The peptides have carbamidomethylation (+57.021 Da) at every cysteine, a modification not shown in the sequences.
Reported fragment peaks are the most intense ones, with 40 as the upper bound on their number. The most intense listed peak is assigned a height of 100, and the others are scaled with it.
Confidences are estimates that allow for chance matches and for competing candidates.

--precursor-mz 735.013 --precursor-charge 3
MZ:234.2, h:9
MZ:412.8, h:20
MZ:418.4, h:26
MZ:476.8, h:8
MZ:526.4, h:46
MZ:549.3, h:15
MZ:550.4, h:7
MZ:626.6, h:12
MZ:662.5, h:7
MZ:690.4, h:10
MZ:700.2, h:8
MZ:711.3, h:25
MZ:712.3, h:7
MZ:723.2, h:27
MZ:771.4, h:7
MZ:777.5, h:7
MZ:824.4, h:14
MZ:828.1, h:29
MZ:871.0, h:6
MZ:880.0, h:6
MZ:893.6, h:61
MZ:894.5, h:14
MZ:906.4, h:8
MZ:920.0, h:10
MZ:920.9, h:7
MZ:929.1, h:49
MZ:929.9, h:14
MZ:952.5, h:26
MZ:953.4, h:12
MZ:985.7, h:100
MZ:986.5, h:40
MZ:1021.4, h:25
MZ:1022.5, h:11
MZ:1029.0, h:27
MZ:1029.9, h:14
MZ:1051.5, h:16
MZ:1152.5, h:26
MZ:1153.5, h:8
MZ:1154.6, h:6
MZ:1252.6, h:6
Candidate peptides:
- HSEEEVLQVMDEDLMALSK (near certain, 99%)
Modified residues: none | Intensity explained: 81% | Backbone bonds with an ion: 13 of 18 | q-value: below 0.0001 | Observed mass: 2202.017 Da
Peak assignments: y(2) (234.2); b(7)²⁺ (412.8); y(4) (418.4); b(8)²⁺ (476.8); b(9)²⁺ (526.4); y(5) (549.3); y(5) iso1 (550.4); y(11)²⁺ (626.6); y(6) (662.5); y(12)²⁺ (690.4); b(6) (711.3); b(6) iso1 (712.3); b(13)²⁺ (771.4); y(7) (777.5); b(7) (824.4); b(14)²⁺ (828.1); b(15)²⁺ (893.6); y(8) (906.4); b(16)-H2O²⁺ (920.0); b(16)²⁺ (929.1); b(8) (952.5); b(8) iso1 (953.4); b(17)²⁺ (985.7); y(9) (1021.4); y(9) iso1 (1022.5); b(18)²⁺ (1029.0); b(9) (1051.5); y(10) (1152.5); y(10) iso1 (1153.5)

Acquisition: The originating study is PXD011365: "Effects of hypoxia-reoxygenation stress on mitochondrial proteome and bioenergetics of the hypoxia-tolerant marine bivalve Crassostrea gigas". The specimen is from Magallana gigas. Gill mitochondria isolated; total proteins separated by 1D PAGE and in-gel trypsin digested (LTQ Orbitrap Classic), or phosphoproteins enriched with Pro-Q Diamond, short 1D PAGE cleanup, in-gel digestion, StageTips; C18 nanoLC, data-dependent CID MS/MS on LTQ Orbitrap Velos. The enzyme used for digestion was trypsin. Expect fragment mass errors of up to 0.5 m/z.